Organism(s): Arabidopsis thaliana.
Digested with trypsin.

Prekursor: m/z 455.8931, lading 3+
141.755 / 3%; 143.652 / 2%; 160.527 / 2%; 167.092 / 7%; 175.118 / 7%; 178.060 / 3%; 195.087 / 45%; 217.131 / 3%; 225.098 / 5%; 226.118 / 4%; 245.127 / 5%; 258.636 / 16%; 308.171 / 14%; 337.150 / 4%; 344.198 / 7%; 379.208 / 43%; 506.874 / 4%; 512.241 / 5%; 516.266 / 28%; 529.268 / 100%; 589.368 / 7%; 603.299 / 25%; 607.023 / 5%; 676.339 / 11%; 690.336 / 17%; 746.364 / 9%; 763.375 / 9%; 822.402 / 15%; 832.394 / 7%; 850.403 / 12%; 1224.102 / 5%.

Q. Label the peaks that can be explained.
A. [(167.092, "int HG-CO"), (175.118, "y1"), (195.087, "int HG"), (225.098, "int SH"), (258.636, "y4++"), (337.150, "y6-NH3++"), (379.208, "y3"), (512.241, "b5-NH3"), (516.266, "y4"), (529.268, "b5"), (603.299, "y5"), (676.339, "b6"), (690.336, "y6"), (763.375, "b7"), (822.402, "a8"), (832.394, "b8-H2O"), (850.403, "b8")]

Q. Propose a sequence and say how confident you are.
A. {"RISGDFSSHGFR": "99%"}

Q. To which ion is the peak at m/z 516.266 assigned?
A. At m/z 516.266 the ion is y4, which denotes the last 4 residues (HGFR), charge 1+.

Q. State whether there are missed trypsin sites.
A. The number of missed sites is 1: after R1.

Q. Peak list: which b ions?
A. b5, b6, b7 and b8.